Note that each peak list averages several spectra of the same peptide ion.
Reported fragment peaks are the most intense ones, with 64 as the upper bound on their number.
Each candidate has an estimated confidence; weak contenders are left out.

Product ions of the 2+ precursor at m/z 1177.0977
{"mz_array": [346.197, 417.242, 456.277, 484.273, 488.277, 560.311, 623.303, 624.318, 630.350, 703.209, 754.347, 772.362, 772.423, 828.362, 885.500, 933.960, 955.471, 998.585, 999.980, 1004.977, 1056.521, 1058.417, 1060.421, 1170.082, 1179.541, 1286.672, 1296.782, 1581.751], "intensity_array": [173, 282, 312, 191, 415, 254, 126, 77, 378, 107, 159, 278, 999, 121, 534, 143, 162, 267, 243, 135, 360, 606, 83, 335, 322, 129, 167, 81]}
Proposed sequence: ELLGADDNDDPSLLIAAAAAAAQK, probability 0.90
Chemical formula: C100H165N27O38
Theoretical neutral mass: 2352.1809 Da
Labelled peaks: [(417.24, "y4"), (488.28, "y5"), (630.35, "y7"), (772.42, "y9"), (885.50, "y10"), (998.59, "y11"), (484.27, "b5"), (828.36, "b8"), (1058.42, "b10"), (1581.75, "b15"), (456.28, "a5")]

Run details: The origin of the sample is Zea mays. The fragments were produced by CID.